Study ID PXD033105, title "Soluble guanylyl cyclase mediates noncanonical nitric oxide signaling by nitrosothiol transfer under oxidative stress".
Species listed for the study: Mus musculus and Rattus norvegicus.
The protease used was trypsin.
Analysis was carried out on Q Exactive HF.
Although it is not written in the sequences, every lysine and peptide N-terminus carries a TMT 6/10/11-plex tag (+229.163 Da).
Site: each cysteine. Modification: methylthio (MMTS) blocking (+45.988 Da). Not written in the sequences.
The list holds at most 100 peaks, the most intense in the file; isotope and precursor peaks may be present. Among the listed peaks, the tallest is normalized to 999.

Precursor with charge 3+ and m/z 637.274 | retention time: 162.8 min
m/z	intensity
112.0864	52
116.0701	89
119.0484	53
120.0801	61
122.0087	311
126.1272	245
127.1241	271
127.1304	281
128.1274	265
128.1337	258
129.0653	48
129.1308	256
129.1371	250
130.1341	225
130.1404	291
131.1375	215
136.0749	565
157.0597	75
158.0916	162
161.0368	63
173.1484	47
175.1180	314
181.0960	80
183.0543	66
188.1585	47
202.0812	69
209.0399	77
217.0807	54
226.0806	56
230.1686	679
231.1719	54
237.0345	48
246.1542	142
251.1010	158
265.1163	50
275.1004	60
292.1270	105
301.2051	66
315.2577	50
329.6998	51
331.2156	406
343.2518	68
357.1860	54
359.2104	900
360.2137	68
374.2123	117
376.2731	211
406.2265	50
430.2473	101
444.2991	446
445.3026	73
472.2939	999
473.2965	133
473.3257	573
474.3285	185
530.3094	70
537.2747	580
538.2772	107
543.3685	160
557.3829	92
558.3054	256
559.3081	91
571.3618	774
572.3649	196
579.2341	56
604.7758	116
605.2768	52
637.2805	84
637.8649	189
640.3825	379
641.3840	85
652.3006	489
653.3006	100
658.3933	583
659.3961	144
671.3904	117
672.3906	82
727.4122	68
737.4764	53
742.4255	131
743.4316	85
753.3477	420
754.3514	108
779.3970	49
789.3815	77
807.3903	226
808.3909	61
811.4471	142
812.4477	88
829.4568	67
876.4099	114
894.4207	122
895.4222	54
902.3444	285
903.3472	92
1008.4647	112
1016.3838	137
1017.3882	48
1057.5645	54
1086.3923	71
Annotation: y1 = 175.12 | y2 = 246.15 | y3 = 374.21 | y4 = 537.27 | y5 = 652.30 | y6 = 753.35 | y7 = 902.34 | y8 = 1016.38 | b1 = 359.21 | b2 = 472.29 | b3 = 571.36 | b4 = 658.39 | b5 = 807.39 | b6 = 894.42 | b7 = 1008.46 | y1-17 = 158.09 | y3-17 = 357.19 | y9-17 = 1086.39 | b4-18 = 640.38 | b5-18 = 789.38 | b6-18 = 876.41 | a1 = 331.22 | a2 = 444.30 | a3 = 543.37 | a5 = 779.40 | SN internal = 202.08 | SC-28 internal = 209.04 | TD internal = 217.08 | SC internal = 237.03 | YQ internal = 292.13 | imm. R-17 = 112.09 | imm. Y = 136.07 | tag ion = 230.17 | tag reporter = 126.13 | tag reporter = 127.12 | tag reporter = 127.13 | tag reporter = 128.13 | tag reporter = 128.13 | tag reporter = 129.13 | tag reporter = 129.14 | tag reporter = 130.13 | tag reporter = 130.14 | tag reporter = 131.14 | tag ion isotope = 231.17 | b1 isotope = 360.21 | a2 isotope = 445.30 | b2 isotope = 473.30 | y4 isotope = 538.28 | b3 isotope = 572.36 | b4-18 isotope = 641.38 | y5 isotope = 653.30 | b4 isotope = 659.40 | y6 isotope = 754.35 | b5 isotope = 808.39 | b6 isotope = 895.42 | y7 isotope = 903.35 | y8 isotope = 1017.39
Shortlist:
  ELVSCSNCTDYQAR (0.99)
Matched intensity: 75%
Observed mass: 1908.800 Da
Stretches of unproven order: none